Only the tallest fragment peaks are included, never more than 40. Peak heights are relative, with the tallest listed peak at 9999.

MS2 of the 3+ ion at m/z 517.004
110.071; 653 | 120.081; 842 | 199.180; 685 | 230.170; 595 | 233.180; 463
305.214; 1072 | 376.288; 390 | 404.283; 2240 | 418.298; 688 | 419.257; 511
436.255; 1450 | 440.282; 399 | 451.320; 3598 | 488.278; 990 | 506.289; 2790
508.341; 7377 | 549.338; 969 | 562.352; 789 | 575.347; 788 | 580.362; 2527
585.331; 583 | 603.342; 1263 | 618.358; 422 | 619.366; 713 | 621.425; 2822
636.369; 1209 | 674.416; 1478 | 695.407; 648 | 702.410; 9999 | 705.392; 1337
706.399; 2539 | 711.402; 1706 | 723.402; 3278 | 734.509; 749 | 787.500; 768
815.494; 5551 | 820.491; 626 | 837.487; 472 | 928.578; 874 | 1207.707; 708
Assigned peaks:
b4	702.410
y2	508.341
b5	815.494
y1	451.320
y3	621.425
b2	506.289
a4	674.416
b3	603.342
intact tag	305.214
b2-H2O	488.278
b6	928.578
a3	575.347
a5	787.500
y4	734.509
b3-H2O	585.331
b1	419.257
ID: [+304.2071]-NSPVLLLGK[+304.2071]
Estimated probability: 0.99
Monoisotopic mass: 1547.9896 Da
Matched intensity: 61%
Backbone bonds with an ion: 8 of 8
From protein: Cysteine protease (Atg4c, F1M3M0)
Protein positions: 38-46
Taxon: Rattus norvegicus
Precursor neutral mass: 1547.990 Da
Residues whose order the peaks leave open: none

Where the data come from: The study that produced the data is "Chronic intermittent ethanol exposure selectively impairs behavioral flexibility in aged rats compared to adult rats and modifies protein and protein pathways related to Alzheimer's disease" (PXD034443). The material is from Rattus norvegicus. Recorded for this sample: material: hippocampus; time: aged (70 weeks old at start); tmt mix: ethanol gavage and water gavage rats; fraction: 19. Protease: trypsin. The mass spectrometer was Q Exactive HF.